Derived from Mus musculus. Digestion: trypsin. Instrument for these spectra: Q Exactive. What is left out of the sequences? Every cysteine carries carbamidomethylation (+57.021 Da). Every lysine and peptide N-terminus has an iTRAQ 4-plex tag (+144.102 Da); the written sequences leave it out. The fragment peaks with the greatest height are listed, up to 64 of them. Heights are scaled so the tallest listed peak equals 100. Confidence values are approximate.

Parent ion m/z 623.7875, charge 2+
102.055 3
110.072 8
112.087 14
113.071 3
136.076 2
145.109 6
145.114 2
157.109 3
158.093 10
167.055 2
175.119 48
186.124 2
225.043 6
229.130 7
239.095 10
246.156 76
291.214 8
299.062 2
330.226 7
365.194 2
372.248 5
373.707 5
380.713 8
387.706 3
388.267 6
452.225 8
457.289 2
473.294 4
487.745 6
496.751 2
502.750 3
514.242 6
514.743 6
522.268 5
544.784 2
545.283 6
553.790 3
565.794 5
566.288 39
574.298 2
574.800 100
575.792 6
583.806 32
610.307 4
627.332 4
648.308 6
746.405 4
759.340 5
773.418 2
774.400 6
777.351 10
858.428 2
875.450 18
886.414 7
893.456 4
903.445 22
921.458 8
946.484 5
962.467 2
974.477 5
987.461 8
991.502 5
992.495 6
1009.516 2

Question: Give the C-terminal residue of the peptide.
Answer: Residue: arginine (R).

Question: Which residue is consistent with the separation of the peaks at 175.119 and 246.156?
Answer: Peak-to-peak difference 71.037; matches alanine (A), residue mass 71.037.

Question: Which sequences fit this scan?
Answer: AREGS(ph)FEAR - 0.99

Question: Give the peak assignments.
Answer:
ion	m/z
imm. E	102.055
imm. R-NH3	112.087
cleaved tag	145.109
y_1-H2O	157.109
y_1-NH3	158.093
y_1	175.119
y_2-NH3	229.130
y_2	246.156
b_2	372.248
b_6-H3PO4²⁺	387.706
b_7-H3PO4²⁺	452.225
a_3	473.294
b_8-H3PO4²⁺	487.745
y_4	522.268
prec-H3PO4²⁺	574.800
b_5-H3PO4	627.332
y_6-H3PO4	648.308
b_6-H3PO4	774.400
y_7-H3PO4	777.351
b_7-H3PO4	903.445
b_8-H3PO4	974.477

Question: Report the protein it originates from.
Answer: 1-phosphatidylinositol 4,5-bisphosphate phosphodiesterase gamma-1 (Plcg1, Q62077), residues 1244 to 1252.